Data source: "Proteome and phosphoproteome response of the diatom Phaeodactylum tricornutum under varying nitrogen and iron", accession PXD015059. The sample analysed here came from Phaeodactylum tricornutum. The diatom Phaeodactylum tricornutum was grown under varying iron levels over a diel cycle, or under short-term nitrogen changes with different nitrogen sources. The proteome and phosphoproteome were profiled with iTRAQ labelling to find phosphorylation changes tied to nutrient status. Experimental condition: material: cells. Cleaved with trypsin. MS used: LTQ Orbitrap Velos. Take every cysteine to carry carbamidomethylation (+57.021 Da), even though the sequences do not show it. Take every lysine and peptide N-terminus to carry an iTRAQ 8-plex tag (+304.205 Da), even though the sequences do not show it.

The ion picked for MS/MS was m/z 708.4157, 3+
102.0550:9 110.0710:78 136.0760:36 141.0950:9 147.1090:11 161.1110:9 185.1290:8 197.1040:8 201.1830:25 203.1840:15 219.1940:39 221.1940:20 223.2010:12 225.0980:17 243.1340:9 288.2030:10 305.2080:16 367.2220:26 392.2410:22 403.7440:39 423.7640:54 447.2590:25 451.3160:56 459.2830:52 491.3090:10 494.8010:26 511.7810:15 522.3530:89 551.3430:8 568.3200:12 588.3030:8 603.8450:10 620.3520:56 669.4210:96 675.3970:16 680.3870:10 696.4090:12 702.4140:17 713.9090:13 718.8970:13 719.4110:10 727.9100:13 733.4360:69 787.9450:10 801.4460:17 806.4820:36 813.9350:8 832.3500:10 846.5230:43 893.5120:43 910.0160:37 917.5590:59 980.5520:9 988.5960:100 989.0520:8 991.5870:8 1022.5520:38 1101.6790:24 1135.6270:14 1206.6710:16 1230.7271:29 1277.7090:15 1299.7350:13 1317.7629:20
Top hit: SVEILAAIESHFAK (very strong)
Mods: only the fixed ones
Theoretical neutral mass: 2122.2248 Da
Explained intensity: 69%
Cleavages seen: 13 of 13
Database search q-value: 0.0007
Source protein: RNA helicase (PTTT1_LOCUS26419, A0A8J9TE44)
Location: 377-390
Protein's organism: Phaeodactylum tricornutum
Observed mass: 2122.225 Da
Order taken from the database: none
Marked peaks:
102.0550 immonium E
110.0710 immonium H
185.1290 int. LA
197.1040 int. SH-CO
225.0980 int. SH
243.1340 int. EI
392.2410 b1
403.7440 y4(2+)
447.2590 y5(2+)
451.3160 y1
491.3090 b2
511.7810 y6(2+)
522.3530 y2
568.3200 y7(2+)
603.8450 y8(2+)
620.3520 b3
669.4210 y3
702.4140 p-H2O(3+)
718.8970 b11-H2O(2+)
727.9100 b11(2+)
733.4360 b4
801.4460 b12(2+)
806.4820 y4
846.5230 b5
893.5120 y5
917.5590 b6
988.5960 b7
1022.5520 y6
1101.6790 b8
1135.6270 y7
1206.6710 y8
1230.7271 b9
1277.7090 y9
1299.7350 b10-H2O
1317.7629 b10